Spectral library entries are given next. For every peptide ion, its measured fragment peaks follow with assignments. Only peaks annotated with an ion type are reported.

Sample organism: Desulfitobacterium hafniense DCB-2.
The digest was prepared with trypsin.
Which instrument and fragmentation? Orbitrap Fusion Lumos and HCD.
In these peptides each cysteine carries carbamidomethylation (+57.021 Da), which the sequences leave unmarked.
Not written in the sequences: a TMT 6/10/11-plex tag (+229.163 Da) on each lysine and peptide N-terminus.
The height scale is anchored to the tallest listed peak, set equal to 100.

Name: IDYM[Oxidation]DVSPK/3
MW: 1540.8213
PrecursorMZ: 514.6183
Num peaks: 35
136.0770 12 immonium Y
157.0986 4 internal SP-CO
169.0987 2 internal VS-H2O
185.0938 1 internal SP
187.1094 17 internal VS
215.1046 1 internal DV
230.1723 25 intact tag
237.1703 28 y2 2+
263.0721 5 internal M[Oxidation]D
280.6868 2 y3 2+
284.1268 2 internal DVS-H2O
302.1376 3 internal DVS
315.2625 6 a1
343.2578 9 b1
359.2529 1 y1-NH3
362.1386 2 internal M[Oxidation]DV
376.2798 65 y1
426.1370 2 internal DYM[Oxidation]
430.2907 2 a2
455.3228 1 y2-H2O
458.2860 71 b2
473.3334 100 y2
542.3558 6 y3-H2O
560.3663 54 y3
593.3558 17 a3
621.3506 88 b3
659.4357 3 y4
704.3889 9 b4-CH4SO
768.3876 12 b4
774.4635 4 y5
819.4164 57 b5-CH4SO
865.4048 2 b5-H2O
883.4152 41 b5
918.4860 2 b6-CH4SO
1005.5181 1 b7-CH4SO
Assignment confidence: very strong

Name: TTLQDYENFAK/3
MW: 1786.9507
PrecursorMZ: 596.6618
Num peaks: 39
101.0718 4 immonium Q
102.0558 5 immonium E
120.0818 24 immonium F
136.0769 68 immonium Y
230.1722 29 intact tag
234.1257 6 internal NF-CO
244.0950 9 internal QD
251.1049 14 internal DY-CO
262.1210 3 internal NF
265.1207 3 internal YE-CO
279.1001 2 internal DY
293.1158 5 internal YE
303.2258 3 a1
331.2210 10 b1
376.2794 55 y1
404.2747 4 a2
414.2591 6 b2-H2O
432.2698 40 b2
447.3172 73 y2
517.3599 9 a3
527.3444 4 b3-H2O
545.3550 39 b3
594.3870 21 y3
645.4195 5 a4
673.4145 21 b4
691.4042 9 y4-NH3
708.4308 19 y4
770.4315 2 b5-H2O
771.4171 7 b5-NH3
788.4422 100 b5
819.4638 2 y5-H2O
820.4495 7 y5-NH3
837.4744 5 y5
923.5115 4 a6
934.4812 1 b6-NH3
951.5071 11 b6
1052.5548 3 a7
1080.5505 8 b7
1194.5942 5 b8
Assignment confidence: very strong

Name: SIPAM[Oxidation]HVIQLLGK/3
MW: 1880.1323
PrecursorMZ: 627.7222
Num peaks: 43
110.0719 100 immonium H
185.1659 3 internal VI-CO
209.1409 11 internal HV-CO
213.1609 2 internal VI
214.1562 3 internal IQ-CO
230.1716 26 intact tag
237.1360 6 internal HV
242.1514 11 internal IQ
289.2089 3 a1
316.1346 5 internal PAM[Oxidation]
317.2043 11 b1
341.2203 2 internal VIQ
350.2212 1 internal HVI
355.2364 4 internal IQL
376.2783 17 y1
402.2942 10 a2
412.2788 3 b2-H2O
430.2892 47 b2
433.3002 68 y2
441.7418 52 b6 2+
453.1942 1 internal PAM[Oxidation]H
491.2765 23 b7 2+
527.3423 2 b3
546.3851 60 y3
547.8192 6 b8 2+
548.3201 8 b8 2+ M+1
552.2630 2 internal PAM[Oxidation]HV
570.3852 7 a4
598.3801 66 b4
611.8481 5 b9 2+
659.4695 41 y4
681.4176 69 b5-CH4SO
745.4160 94 b5
770.5038 19 y5-NH3
787.5287 35 y5
818.4776 7 b6-CH4SO
854.4830 2 a6
882.4760 6 b6
900.6132 53 y6
917.5475 2 b7-CH4SO
981.5457 1 b7
982.6558 1 y7-NH3
999.6823 8 y7
Assignment confidence: very strong

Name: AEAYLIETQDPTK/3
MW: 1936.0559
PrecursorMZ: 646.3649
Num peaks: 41
101.0717 2 immonium Q
102.0557 3 immonium E
136.0767 6 immonium Y
185.0935 4 internal DP-CO
212.1046 3 internal TQ-H2O
213.0886 6 internal DP
215.1407 2 internal IE-CO
230.1154 6 internal TQ
230.1720 16 intact tag
243.1359 4 internal IE
244.0948 5 internal QD
273.2146 2 a1
287.6942 9 y3 2+
301.2098 6 b1
341.1485 2 internal QDP
345.1434 5 internal TQD
376.2791 24 y1
402.2586 4 a2
430.2538 18 b2
459.3170 3 y2-H2O
473.2964 6 a3
477.3278 25 y2
501.2916 43 b3
556.3707 4 y3-H2O
574.3812 96 y3
636.3611 18 a4
664.3561 100 b4
671.3983 1 y4-H2O
689.4091 17 y4
749.4459 11 a5
777.4409 91 b5
800.4423 4 y5-NH3
817.4687 3 y5
862.5308 3 a6
890.5262 19 b6
918.5175 3 y6
991.5734 1 a7
1019.5698 9 b7
1029.5502 1 y7-H2O
1047.5608 2 y7
1102.6083 1 b8-H2O
Assignment confidence: very strong

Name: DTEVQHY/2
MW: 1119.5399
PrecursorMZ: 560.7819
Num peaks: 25
101.0719 5 immonium Q
110.0722 63 immonium H
136.0770 3 immonium Y
230.1723 4 intact tag
231.0996 1 internal TE
266.1272 1 internal QH
301.1323 8 y2-H2O
319.1430 24 y2
345.2006 11 b1
418.2540 4 a2
428.2386 1 b2-H2O
429.1920 2 y3-H2O
430.1761 4 y3-NH3
446.2494 11 b2
470.2448 2 b6 2+
547.2978 19 a3
552.2694 1 prec-NH3 2+
557.2822 3 b3-H2O
575.2927 100 b3
646.3669 18 a4
656.3514 2 b4-H2O
674.3621 56 b4
774.4263 16 a5
784.4112 2 b5-H2O
802.4213 51 b5
Assignment confidence: very strong